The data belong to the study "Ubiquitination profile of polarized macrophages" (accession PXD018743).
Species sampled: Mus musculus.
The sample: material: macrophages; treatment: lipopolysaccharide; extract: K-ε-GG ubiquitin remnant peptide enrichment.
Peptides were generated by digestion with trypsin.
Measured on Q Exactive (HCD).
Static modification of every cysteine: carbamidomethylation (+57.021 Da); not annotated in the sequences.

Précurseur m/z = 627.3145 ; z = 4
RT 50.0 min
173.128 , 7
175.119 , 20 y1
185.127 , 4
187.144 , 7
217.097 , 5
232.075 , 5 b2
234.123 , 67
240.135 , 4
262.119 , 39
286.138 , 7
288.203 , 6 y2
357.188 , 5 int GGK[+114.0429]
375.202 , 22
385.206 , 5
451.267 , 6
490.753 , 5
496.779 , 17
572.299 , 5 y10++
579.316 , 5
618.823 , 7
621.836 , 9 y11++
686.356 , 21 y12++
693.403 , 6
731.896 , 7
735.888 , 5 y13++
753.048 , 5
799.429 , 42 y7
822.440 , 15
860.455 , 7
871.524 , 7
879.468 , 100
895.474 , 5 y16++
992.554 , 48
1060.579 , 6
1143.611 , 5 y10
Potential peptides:
#1 ACEGGK[+114.0429]FATVEVTDKPVDEALR	90%
Matched intensity: 24% | Backbone bonds with an ion: 9 of 21 | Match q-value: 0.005 | From protein: Heme-binding protein 1 (Hebp1, Q9R257) | Residues: 35-56 | Taxon: Mus musculus | Order taken from the database: A1-C2, E3-K6, F7-T9, T13-K15, P16-A20